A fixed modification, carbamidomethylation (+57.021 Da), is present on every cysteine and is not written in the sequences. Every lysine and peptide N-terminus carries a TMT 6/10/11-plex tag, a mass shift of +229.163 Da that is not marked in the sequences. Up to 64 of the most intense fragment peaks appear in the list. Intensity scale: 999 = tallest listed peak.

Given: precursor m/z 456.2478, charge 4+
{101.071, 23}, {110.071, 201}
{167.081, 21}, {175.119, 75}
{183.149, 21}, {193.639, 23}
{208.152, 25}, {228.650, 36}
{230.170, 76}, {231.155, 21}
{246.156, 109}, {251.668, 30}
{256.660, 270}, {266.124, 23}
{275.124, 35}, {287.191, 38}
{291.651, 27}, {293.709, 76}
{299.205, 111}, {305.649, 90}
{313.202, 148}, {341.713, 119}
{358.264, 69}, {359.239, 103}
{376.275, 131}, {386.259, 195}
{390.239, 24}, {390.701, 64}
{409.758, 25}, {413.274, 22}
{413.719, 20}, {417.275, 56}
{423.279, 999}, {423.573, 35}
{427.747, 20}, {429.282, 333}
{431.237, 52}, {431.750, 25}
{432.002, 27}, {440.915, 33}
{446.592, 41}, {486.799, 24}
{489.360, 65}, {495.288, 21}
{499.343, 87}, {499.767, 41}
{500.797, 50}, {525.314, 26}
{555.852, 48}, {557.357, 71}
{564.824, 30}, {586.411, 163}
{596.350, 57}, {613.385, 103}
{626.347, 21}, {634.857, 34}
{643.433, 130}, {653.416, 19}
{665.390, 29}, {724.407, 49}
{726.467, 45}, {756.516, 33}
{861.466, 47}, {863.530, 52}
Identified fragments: {"y1 +R": 175.119, "y2 +A": 246.156, "y3 +L": 359.239, "y4^2+ +P": 228.650, "b1 +G": 287.191, "b2 +V": 386.259, "b3 +L": 499.343, "b4 +N": 613.385, "b5 +L": 726.467, "b6 +H": 863.530, "b7^2+ +H": 500.797, "b8^2+ +Q": 564.824, "y5-H3PO4": 525.314, "y7-H3PO4": 724.407, "y8-H3PO4": 861.466, "y8-H3PO4^2+": 431.237, "y9-H3PO4^2+": 499.767, "b10-H3PO4^2+": 634.857, "a2": 358.264, "precursor-H3PO4^4+": 431.750, "imm. Q": 101.071, "imm. H": 110.071, "whole tag": 230.170, "precursor-H3PO4^4+ 13C": 432.002}
Peptide: GVLNLHHQAS[Phospho]PLAR
Match confidence: 0.99
Chemical formula: C74[13C]4H130N24[15N]O23P
Theoretical neutral mass: 1820.9614 Da
Error: +0.4 ppm
Explained intensity: 31%
Cleavages seen: 12 of 13
From protein: E3 SUMO-protein ligase PIAS1 isoform X1 (pias1b, A0AC58HWN9)
Position in protein: 494-507
Organism: Danio rerio
Residues the ladder does not order: A9-S10

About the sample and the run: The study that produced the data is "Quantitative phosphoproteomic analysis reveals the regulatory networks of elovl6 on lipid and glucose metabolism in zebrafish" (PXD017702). The sample under study is from Danio rerio. Recorded for this sample: material: liver; extract: IMAC phosphopeptide enrichment; tmt mix: wild type and elovl6 knockout livers. The proteins underwent trypsin digestion. The peptide ions were fragmented by HCD; the mass spectrometer was Q Exactive Plus.